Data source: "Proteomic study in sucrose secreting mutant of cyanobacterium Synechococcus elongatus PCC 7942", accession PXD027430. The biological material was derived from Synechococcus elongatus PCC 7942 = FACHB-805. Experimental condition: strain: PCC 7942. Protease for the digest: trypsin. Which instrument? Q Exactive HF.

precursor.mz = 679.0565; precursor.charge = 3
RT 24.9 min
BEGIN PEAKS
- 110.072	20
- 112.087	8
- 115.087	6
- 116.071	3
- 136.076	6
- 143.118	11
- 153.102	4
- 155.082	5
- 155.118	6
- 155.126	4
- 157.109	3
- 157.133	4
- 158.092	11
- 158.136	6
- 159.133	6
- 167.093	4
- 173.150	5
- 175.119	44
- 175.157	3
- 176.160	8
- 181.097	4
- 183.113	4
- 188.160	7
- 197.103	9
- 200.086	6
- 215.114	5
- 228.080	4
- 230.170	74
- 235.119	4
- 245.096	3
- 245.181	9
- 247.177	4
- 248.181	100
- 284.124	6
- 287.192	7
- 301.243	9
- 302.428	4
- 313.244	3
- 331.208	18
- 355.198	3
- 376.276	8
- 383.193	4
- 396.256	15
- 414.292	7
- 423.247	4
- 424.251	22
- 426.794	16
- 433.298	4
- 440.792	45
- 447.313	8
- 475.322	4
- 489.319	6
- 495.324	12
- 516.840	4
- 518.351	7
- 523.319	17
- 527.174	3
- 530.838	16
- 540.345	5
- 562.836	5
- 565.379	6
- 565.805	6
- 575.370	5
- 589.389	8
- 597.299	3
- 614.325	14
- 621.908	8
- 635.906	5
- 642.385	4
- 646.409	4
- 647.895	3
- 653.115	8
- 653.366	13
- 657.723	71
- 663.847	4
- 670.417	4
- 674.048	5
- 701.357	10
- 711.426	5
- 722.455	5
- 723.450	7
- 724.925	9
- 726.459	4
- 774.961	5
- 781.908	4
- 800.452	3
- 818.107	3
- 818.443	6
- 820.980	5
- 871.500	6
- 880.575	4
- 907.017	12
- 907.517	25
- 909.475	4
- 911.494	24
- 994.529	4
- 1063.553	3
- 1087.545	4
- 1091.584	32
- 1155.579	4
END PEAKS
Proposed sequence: (tmt)-GHVK(tmt)PM(ox)PLSPGEVGR - firm, 99%
Mods: a TMT 6/10/11-plex tag on the N-terminus, a TMT 6/10/11-plex tag on K4 and oxidation on M6 | Precursor error: +1.3 ppm | Explained intensity: 49% | Precursor neutral mass: 2034.148 Da | Stretches of unproven order: P7-L8, P10-E12, V13-G14
Identified fragments: 110.072 imm(H) | 112.087 imm(R-NH3) | 157.109 y(1)-H2O | 158.092 y(1)-NH3 | 175.119 y(1) | 215.114 y(2)-NH3 | 230.170 whole tag | 284.124 int PGE | 287.192 b(1) | 331.208 y(3) | 355.198 int LSPG | 383.193 int PGEV | 396.256 a(2) | 424.251 b(2) | 440.792 b(4)²⁺ | 489.319 b(5)²⁺ | 495.324 a(3) | 523.319 b(3) | 562.836 b(6)²⁺ | 597.299 y(6)-NH3 | 614.325 y(6) | 657.723 parent-CH4SO³⁺ | 701.357 y(7) | 711.426 b(9)²⁺ | 880.575 b(4) | 911.494 y(9) | 994.529 y(10)-CH4SO | 1091.584 y(11)-CH4SO | 1155.579 y(11)